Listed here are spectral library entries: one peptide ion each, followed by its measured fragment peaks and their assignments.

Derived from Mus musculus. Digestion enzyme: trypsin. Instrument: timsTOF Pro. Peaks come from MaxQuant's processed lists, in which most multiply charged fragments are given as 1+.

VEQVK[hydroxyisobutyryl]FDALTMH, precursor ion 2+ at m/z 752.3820
258.107/15 internal EQ,287.117/13 y2,
314.210/11 internal VK[hydroxyisobutyryl],358.183/15,
388.164/78 y3,414.281/11,
425.241/10,428.250/20 a4,
456.245/86 b4,460.277/18,
470.253/11,501.243/33 y4,
553.303/22,559.360/16,
571.310/29 internal EQVK[hydroxyisobutyryl],572.288/38 y5,
629.321/32 y10-18^2+,642.384/30 a5,
652.368/14 b5-18,657.366/11,
670.379/163 b5,675.258/11,
687.315/179 y6,704.353/30,
718.379/18,744.957/13,
817.448/75 b6,834.382/536 y7,
932.472/38 b7,1003.516/27 b8,
1048.513/297 y8,1050.528/23,
1051.508/20,1103.684/11,
1116.602/11 b9,1147.585/158 y9,
1240.619/34,1258.630/56 y10-17,
1275.641/461 y10,1320.681/12,
1404.688/49 y11,1467.739/53,
1483.768/12,1486.747/149,
1503.755/999 parent
ID confidence: 90%